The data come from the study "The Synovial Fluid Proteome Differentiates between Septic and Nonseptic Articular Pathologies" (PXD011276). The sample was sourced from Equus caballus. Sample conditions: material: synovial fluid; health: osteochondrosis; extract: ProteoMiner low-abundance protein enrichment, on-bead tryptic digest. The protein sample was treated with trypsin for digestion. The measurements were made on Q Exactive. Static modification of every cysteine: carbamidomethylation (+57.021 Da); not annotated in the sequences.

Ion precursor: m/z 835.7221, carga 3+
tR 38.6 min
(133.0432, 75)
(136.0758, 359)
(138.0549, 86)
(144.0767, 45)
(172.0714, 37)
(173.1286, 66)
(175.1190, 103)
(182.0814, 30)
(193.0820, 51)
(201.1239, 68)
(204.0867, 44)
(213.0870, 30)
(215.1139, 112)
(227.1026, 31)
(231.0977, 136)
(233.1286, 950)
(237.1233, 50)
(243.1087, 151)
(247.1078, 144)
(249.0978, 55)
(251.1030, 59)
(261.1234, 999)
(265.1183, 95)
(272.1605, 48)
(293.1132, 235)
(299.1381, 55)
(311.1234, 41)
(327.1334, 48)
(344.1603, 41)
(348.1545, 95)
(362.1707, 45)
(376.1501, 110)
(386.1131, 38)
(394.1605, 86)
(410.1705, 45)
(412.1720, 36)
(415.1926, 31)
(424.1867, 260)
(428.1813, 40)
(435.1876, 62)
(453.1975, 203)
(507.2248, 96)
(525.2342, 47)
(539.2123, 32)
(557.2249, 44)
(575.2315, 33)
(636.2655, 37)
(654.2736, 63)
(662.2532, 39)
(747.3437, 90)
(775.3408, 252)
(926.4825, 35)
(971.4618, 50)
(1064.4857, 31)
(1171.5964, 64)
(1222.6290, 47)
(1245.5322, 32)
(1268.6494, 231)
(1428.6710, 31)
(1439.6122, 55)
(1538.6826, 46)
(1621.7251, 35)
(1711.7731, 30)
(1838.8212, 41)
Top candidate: REECSIPVCGGHGVTAQLTPYSS
Assignment confidence: 99%
PTMs: only the fixed ones | Chemical formula: C104H165N31O37S2 | Calculated mass: 2504.1424 Da | Precursor error: +0.8 ppm | Matched intensity: 22% | Taxon: Equus caballus | Peptide ends: one end was not made by the enzyme | Order taken from the database: R1-E3, C4-S5, P7-V8, C9-G11, H12-G13, T15-Q17, L18-T19, P20-Y21
Ion assignments:
  133.04 immonium C(cam)
  136.08 immonium Y
  193.08 y2
  415.19 b3
  428.18 b7-NH3++
  435.19 y4-H2O
  453.20 y4
  662.25 b5
  747.34 a6
  775.34 b6
  971.46 b8
  1245.53 b11
  1439.61 b13
  1538.68 b14
  1621.73 b15-H2O
  1838.82 b17